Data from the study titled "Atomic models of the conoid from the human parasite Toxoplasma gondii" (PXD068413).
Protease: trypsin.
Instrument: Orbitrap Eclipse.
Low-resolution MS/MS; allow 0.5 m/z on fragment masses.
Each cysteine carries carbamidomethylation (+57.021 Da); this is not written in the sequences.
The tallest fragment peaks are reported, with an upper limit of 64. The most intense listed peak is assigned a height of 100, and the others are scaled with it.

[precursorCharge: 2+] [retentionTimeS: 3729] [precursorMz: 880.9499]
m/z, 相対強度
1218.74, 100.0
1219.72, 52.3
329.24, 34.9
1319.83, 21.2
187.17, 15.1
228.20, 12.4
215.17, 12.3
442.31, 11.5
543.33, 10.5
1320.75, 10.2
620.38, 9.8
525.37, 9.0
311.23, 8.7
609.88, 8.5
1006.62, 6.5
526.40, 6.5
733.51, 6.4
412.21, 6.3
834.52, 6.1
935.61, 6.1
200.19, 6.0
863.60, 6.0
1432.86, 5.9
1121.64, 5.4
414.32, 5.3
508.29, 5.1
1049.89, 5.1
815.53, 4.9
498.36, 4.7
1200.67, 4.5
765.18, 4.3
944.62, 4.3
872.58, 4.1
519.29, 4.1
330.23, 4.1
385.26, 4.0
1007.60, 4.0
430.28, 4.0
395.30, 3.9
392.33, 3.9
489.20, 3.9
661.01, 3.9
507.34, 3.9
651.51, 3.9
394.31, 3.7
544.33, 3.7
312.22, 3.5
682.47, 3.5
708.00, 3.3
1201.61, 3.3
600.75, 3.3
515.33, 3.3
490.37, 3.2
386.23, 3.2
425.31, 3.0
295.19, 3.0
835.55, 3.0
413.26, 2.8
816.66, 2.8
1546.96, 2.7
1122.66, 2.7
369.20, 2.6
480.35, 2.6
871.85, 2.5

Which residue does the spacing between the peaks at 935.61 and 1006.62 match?
The gap comes to 71.01. The residue that fits is alanine (A), residue mass 71.04.

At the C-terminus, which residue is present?
That is lysine (K).

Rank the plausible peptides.
TLNLTPDATTLTDEQK
Estimated confidence: confident

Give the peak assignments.
y4: 519.29
y5: 620.38
y6: 733.51
y7: 834.52
y8: 935.61
y9: 1006.62
y10: 1121.64
y11: 1218.74
y11++: 609.88
y12: 1319.83
y13: 1432.86
y14: 1546.96
b2: 215.17
b3: 329.24
b4: 442.31
b5: 543.33
y11-H2O: 1200.67
b3-H2O: 311.23
b4-NH3: 425.31
b5-H2O: 525.37
a2: 187.17
a4: 414.32
a5: 515.33
b5 isotope: 544.33
y7 isotope: 835.55
y9 isotope: 1007.60
y10 isotope: 1122.66
y11 isotope: 1219.72
y12 isotope: 1320.75